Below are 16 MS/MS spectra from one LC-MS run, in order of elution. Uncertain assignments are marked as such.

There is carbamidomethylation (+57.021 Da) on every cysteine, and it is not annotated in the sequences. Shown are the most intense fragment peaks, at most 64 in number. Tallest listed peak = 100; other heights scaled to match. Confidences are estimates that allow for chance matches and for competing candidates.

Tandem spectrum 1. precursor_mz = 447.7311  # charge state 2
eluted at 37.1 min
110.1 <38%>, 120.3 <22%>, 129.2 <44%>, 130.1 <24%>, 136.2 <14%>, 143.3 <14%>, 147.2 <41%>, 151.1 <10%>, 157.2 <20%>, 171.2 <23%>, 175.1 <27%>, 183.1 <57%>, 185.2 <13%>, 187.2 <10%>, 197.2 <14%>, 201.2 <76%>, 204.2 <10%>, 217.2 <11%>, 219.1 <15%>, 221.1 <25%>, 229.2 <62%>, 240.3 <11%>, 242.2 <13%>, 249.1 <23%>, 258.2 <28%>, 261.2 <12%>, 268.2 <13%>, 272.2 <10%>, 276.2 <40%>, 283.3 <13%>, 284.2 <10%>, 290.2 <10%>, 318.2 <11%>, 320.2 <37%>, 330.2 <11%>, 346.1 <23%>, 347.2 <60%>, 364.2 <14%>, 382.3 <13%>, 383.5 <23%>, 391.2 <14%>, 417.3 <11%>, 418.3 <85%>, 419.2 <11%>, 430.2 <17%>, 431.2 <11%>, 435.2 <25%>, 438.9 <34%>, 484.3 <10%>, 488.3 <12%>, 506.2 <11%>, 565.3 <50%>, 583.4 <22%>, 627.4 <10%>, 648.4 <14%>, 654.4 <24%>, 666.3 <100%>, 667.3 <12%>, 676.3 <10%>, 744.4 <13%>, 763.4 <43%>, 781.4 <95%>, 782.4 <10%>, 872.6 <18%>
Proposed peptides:
- LDTFAAEK: confident, 99%
Assigned peaks: 147.2 [y1]; 276.2 [y2]; 347.2 [y3]; 418.3 [y4]; 565.3 [y5]; 283.3 [y5^2]; 666.3 [y6]; 781.4 [y7]; 391.2 [y7^2]; 229.2 [b2]; 330.2 [b3]; 129.2 [y1-H2O]; 258.2 [y2-H2O]; 648.4 [y6-H2O]; 201.2 [a2]; 438.9 [parent-H2O^2]; 419.2 [y4 M+1]; 667.3 [y6 M+1]; 782.4 [y7 M+1]

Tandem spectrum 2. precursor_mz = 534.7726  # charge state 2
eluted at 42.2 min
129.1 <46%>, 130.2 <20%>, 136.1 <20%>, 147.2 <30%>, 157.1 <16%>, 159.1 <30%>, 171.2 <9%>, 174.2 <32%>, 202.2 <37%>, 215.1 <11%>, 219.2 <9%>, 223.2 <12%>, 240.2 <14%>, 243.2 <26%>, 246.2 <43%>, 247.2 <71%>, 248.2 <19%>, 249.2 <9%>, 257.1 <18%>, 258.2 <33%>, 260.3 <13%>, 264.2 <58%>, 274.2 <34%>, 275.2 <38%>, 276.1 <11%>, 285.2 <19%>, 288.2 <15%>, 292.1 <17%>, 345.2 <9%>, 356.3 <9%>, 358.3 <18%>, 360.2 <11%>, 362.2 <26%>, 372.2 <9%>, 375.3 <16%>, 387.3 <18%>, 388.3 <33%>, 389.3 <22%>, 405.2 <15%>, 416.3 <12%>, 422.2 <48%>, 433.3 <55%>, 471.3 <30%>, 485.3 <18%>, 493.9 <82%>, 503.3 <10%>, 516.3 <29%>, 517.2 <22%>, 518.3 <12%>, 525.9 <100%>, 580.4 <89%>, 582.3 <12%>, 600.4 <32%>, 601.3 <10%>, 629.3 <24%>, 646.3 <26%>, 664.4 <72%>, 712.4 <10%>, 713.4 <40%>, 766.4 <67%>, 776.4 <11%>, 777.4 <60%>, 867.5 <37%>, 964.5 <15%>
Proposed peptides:
- QYLELM[+15.9949]QK: fairly confident, 90%
Assigned peaks: 147.2 [y1]; 275.2 [y2]; 422.2 [y3]; 664.4 [y5]; 777.4 [y6]; 292.1 [b2]; 405.2 [b3]; 129.1 [y1-H2O]; 257.1 [y2-H2O]; 646.3 [y5-H2O]; 274.2 [b2-H2O]; 387.3 [b3-H2O]; 388.3 [b3-NH3]; 516.3 [b4-H2O]; 629.3 [b5-H2O]; 776.4 [b6-H2O]; 264.2 [a2]; 525.9 [parent-H2O^2]; 136.1 [imm(Y)]

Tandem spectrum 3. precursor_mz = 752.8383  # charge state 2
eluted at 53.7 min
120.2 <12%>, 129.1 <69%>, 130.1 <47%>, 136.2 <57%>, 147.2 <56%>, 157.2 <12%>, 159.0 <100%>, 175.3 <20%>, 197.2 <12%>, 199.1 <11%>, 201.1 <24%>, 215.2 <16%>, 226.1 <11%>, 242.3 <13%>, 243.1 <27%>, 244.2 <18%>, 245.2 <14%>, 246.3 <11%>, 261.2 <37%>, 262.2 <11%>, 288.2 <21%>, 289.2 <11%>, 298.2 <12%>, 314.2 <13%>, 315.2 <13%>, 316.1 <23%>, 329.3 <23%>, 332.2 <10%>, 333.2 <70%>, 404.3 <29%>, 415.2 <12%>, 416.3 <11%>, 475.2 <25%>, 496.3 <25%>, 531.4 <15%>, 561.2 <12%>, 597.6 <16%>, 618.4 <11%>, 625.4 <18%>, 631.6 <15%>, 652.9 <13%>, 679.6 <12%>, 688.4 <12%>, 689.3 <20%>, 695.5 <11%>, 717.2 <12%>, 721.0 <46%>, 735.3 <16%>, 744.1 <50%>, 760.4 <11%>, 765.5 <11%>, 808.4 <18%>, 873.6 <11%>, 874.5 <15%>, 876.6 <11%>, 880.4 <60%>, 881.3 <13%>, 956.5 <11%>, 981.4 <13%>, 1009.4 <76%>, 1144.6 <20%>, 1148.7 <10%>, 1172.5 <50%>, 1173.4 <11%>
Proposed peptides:
- RGDTTSFDEYWK: confident, 99%
Assigned peaks: 147.2 [y1]; 333.2 [y2]; 496.3 [y3]; 625.4 [y4]; 329.3 [b3]; 531.4 [b5]; 618.4 [b6]; 765.5 [b7]; 880.4 [b8]; 1009.4 [b9]; 1172.5 [b10]; 956.5 [y7-H2O]; 197.2 [b2-NH3]; 129.1 [a1]; 981.4 [a9]; 1144.6 [a10]; 744.1 [parent-H2O^2]; 120.2 [imm(F)]; 136.2 [imm(Y)]; 159.0 [imm(W)]; 881.3 [b8 M+1]; 1173.4 [b10 M+1]

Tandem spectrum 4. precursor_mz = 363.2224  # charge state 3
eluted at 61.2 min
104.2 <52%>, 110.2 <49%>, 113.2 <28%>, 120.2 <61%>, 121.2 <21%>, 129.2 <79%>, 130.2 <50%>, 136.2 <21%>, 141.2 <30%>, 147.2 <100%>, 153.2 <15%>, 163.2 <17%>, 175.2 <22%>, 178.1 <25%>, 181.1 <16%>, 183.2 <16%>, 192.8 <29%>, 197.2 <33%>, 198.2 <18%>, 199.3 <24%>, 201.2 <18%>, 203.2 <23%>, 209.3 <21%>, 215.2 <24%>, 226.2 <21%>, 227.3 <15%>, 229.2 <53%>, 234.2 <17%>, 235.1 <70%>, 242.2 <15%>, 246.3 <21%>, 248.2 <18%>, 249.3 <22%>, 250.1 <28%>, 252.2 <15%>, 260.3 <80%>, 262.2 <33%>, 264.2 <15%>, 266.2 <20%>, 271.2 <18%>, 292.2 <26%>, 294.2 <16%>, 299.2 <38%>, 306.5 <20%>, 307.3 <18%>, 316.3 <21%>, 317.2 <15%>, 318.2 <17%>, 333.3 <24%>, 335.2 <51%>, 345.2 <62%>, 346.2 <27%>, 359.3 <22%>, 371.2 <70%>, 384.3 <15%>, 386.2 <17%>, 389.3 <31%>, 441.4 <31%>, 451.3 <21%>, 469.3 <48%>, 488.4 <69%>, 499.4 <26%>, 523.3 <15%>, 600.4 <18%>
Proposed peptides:
- KLGIGMVEIK: fairly confident, 90%
Assigned peaks: 147.2 [y1]; 260.3 [y2]; 389.3 [y3]; 488.4 [y4]; 299.2 [b3]; 469.3 [b5]; 235.1 [b5^2]; 600.4 [b6]; 129.2 [y1-H2O]; 271.2 [a3]; 242.2 [b2 or y2-H2O]; 104.2 [imm(M)]

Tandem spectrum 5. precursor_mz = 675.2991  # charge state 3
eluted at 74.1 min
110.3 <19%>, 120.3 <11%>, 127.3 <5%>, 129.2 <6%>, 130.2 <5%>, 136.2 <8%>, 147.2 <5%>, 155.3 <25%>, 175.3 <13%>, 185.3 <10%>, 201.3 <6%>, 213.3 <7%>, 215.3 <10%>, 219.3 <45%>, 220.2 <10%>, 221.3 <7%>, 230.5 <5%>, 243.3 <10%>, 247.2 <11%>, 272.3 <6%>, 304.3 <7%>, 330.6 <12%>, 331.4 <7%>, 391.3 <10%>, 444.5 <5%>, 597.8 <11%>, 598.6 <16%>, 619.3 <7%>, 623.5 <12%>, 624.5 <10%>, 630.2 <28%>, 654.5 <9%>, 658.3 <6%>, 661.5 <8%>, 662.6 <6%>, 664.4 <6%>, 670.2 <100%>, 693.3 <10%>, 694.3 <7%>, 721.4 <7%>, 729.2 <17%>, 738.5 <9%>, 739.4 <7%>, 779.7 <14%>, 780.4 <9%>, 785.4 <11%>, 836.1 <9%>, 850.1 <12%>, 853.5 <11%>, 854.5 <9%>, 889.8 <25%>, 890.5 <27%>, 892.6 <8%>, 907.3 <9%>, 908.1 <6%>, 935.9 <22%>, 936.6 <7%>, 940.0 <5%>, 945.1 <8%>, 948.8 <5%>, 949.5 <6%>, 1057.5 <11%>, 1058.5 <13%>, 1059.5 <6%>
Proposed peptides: not identified

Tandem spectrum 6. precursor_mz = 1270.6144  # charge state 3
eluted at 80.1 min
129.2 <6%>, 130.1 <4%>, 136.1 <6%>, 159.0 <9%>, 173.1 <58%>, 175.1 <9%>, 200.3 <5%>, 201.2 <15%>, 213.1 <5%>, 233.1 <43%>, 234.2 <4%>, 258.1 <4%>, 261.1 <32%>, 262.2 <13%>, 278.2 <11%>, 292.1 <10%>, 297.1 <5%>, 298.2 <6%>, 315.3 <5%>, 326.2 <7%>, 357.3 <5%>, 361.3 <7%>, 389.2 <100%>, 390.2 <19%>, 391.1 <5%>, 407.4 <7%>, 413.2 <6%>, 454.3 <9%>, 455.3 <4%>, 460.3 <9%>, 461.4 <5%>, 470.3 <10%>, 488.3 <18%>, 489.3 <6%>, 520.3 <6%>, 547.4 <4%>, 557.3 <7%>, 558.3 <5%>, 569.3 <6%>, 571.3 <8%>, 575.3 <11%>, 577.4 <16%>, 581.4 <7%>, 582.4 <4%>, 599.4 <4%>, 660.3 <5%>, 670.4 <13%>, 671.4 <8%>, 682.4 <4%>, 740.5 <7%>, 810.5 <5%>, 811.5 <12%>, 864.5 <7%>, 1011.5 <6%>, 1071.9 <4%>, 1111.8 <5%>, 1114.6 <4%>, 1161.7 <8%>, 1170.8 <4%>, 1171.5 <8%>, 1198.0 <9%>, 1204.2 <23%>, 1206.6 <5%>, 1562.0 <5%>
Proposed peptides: unknown

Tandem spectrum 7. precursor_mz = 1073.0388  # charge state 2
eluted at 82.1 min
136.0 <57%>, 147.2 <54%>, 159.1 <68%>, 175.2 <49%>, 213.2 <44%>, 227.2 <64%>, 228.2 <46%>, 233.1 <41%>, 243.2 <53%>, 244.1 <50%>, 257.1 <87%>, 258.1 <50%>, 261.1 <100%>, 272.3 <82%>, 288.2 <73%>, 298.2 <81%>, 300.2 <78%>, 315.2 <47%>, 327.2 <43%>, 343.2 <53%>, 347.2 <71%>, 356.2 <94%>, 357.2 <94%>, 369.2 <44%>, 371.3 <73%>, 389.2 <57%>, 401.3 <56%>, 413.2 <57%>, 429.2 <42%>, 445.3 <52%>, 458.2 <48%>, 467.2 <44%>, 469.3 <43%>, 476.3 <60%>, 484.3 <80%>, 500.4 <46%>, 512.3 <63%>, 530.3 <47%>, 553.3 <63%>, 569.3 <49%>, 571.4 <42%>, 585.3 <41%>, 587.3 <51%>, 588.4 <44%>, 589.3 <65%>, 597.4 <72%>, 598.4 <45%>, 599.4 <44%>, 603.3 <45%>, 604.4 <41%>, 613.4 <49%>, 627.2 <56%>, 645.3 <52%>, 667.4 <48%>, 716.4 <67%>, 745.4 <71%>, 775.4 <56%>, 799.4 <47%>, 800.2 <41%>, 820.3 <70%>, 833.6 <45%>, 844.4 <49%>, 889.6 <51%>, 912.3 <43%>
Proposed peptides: no confident match

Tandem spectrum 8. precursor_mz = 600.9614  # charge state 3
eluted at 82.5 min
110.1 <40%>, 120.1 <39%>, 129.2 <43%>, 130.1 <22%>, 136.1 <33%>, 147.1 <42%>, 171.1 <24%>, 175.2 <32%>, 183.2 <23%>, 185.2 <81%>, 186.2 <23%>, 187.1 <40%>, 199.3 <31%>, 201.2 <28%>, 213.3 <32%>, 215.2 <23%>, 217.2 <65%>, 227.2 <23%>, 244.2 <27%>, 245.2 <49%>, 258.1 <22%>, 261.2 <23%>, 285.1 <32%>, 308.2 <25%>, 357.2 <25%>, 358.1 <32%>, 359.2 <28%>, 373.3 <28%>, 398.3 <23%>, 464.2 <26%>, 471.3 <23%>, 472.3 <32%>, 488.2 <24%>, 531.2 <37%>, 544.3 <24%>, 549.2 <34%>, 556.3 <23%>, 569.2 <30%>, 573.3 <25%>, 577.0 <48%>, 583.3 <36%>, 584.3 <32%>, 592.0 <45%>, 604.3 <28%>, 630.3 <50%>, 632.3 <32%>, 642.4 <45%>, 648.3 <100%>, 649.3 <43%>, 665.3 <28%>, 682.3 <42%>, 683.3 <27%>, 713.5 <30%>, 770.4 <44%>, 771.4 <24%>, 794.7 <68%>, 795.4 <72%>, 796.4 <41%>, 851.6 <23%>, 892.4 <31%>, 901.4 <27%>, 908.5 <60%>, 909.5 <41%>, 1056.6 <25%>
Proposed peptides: none found

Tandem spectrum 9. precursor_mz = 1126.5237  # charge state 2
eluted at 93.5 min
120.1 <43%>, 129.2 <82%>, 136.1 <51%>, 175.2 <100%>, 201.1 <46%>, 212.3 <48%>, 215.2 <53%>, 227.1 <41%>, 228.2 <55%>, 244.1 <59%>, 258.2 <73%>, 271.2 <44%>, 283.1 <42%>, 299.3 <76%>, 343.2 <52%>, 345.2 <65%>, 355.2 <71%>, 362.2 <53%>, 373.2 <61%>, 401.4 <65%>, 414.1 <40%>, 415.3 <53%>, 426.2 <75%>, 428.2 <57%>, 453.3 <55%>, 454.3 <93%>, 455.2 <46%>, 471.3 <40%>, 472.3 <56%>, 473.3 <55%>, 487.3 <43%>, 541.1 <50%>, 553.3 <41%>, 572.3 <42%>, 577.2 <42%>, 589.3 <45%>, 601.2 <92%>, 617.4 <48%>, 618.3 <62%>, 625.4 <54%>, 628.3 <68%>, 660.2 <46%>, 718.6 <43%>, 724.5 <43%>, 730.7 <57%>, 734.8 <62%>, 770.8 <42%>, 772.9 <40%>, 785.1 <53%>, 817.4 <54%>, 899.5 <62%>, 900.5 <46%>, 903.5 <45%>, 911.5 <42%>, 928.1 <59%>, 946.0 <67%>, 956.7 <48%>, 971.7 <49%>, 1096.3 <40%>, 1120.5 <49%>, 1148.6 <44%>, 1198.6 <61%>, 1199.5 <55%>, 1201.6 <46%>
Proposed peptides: none found

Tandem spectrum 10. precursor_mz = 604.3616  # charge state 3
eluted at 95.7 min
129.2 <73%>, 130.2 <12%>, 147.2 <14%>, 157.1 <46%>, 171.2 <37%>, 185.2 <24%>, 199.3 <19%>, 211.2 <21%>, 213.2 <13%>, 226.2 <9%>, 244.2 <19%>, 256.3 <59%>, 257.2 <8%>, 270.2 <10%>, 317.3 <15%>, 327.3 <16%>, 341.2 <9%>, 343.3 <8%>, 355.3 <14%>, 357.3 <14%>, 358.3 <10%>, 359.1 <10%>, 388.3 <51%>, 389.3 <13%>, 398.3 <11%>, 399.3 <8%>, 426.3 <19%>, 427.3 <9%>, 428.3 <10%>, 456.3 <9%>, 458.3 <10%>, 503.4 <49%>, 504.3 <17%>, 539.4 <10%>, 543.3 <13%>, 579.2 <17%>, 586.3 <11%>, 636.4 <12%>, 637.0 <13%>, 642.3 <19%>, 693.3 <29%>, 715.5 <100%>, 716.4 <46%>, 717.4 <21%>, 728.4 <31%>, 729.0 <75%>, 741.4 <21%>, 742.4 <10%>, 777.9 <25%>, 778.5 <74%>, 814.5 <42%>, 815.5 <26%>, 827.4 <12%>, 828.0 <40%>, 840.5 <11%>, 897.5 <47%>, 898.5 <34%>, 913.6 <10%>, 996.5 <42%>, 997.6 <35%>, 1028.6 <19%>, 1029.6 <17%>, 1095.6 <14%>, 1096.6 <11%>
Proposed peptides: no peptide assigned

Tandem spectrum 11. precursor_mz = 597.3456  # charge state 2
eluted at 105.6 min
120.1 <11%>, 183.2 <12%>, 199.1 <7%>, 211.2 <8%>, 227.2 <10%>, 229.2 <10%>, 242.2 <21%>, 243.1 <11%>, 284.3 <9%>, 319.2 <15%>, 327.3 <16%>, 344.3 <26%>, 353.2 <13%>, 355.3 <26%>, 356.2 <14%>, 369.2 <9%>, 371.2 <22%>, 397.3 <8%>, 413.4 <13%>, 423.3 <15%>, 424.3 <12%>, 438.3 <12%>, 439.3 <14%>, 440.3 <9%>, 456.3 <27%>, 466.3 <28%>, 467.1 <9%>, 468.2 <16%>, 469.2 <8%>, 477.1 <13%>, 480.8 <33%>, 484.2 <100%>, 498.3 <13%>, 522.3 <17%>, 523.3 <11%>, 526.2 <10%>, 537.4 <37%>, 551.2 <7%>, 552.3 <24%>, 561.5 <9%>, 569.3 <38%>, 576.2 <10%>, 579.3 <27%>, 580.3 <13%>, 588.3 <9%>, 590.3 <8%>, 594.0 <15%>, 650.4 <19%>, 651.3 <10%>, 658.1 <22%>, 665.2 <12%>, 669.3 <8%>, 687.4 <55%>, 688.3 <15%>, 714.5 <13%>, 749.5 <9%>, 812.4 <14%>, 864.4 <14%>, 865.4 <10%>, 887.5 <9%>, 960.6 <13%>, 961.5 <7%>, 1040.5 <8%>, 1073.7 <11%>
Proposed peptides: unknown

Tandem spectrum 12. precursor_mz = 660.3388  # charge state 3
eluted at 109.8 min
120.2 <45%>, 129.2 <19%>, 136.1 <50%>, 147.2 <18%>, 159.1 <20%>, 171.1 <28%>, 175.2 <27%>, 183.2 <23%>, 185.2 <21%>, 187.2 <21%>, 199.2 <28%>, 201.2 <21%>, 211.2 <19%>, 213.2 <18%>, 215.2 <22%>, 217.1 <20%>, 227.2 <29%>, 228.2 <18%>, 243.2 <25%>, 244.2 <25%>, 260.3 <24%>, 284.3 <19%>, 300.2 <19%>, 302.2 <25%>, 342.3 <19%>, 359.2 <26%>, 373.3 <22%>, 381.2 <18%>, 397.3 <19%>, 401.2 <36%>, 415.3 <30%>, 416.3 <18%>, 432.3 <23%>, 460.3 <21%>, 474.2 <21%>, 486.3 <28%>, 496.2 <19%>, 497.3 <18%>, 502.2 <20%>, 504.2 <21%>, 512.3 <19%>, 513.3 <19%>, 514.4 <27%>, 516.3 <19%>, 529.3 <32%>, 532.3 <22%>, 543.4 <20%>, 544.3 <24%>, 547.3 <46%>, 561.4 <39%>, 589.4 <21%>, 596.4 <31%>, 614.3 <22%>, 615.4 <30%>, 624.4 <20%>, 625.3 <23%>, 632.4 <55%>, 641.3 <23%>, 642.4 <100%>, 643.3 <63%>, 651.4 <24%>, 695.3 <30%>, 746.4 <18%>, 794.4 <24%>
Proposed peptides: not identified

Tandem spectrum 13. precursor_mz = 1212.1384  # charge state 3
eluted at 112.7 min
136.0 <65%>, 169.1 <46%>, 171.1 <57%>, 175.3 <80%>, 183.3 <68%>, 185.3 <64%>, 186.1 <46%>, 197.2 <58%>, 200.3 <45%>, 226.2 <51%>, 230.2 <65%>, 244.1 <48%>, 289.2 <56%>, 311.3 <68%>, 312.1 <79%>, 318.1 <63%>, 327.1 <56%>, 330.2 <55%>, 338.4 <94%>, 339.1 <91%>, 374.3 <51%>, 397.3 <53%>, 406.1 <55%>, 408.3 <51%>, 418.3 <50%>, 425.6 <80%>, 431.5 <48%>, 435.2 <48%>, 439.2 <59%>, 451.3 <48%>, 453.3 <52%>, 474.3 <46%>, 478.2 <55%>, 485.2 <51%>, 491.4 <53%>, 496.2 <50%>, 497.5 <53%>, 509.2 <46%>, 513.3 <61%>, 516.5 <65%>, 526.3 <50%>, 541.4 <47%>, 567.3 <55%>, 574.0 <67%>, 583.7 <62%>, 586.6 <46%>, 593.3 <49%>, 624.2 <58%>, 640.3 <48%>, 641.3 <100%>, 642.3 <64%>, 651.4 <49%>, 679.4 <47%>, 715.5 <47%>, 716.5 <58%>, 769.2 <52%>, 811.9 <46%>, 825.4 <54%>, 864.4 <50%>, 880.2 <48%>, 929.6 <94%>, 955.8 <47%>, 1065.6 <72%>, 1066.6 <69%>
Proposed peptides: no confident match

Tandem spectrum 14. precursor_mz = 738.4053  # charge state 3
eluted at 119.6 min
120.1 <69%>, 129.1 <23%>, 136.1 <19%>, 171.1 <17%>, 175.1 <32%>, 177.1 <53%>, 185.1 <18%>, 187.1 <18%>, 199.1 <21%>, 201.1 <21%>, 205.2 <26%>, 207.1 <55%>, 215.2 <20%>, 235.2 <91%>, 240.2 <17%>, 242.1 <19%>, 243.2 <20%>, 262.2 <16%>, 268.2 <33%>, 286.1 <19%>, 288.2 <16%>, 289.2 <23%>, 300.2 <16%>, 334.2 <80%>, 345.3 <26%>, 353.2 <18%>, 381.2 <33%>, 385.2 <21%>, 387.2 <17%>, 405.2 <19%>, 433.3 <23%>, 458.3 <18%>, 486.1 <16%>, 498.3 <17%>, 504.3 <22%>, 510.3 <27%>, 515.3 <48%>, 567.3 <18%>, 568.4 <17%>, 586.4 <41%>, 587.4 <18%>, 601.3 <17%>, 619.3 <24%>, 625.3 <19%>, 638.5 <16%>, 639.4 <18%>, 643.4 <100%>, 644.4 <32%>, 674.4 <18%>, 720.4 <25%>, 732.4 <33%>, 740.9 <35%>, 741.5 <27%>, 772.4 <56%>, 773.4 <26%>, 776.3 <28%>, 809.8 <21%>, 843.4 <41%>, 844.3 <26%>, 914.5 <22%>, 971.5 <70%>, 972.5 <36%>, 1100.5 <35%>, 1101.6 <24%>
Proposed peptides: unidentified

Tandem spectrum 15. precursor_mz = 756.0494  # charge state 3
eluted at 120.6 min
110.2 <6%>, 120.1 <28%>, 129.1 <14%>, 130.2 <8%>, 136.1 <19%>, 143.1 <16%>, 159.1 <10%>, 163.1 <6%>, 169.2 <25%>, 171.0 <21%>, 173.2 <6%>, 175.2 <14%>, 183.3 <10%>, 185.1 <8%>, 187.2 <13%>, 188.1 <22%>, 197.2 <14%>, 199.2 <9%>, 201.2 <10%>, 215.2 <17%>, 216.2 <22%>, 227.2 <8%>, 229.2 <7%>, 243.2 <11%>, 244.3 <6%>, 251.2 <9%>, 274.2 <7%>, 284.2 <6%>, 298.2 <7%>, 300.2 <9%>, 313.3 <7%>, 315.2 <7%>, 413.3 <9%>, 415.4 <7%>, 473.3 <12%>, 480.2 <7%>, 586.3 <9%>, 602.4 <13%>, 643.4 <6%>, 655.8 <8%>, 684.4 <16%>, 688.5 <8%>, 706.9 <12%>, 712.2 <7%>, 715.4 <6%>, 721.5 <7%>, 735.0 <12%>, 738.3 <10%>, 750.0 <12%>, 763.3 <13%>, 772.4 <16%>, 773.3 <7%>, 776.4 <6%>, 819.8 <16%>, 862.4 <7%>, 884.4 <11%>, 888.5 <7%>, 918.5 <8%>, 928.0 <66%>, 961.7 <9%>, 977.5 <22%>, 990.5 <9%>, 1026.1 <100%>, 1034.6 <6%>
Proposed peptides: not identified

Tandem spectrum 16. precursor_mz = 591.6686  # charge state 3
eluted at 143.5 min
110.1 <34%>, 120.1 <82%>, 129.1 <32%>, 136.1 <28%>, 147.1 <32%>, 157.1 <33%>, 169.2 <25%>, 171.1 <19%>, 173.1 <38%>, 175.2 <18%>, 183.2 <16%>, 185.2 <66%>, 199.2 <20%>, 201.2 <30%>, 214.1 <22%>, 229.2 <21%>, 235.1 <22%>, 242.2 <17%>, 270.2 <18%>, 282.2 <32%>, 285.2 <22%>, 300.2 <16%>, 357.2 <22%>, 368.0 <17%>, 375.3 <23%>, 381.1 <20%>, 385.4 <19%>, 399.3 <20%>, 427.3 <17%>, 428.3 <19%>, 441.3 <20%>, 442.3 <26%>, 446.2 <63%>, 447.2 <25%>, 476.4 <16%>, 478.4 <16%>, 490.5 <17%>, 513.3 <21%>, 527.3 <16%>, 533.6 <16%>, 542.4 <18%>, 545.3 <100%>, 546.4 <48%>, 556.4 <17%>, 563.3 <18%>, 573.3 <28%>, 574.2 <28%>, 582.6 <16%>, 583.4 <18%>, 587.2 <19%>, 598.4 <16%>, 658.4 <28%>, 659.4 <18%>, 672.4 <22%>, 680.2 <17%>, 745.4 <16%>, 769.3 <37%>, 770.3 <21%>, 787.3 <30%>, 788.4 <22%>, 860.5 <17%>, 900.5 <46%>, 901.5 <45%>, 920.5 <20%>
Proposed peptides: no peptide assigned

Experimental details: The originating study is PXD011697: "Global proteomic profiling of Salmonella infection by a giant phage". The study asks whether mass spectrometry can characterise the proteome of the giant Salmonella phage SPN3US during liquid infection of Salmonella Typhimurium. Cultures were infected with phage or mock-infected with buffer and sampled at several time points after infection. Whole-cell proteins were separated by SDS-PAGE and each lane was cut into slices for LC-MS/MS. The peptides come from proteins digested with trypsin. The peptides were measured on Orbitrap Fusion Lumos. Expect fragment mass errors of up to 0.5 m/z.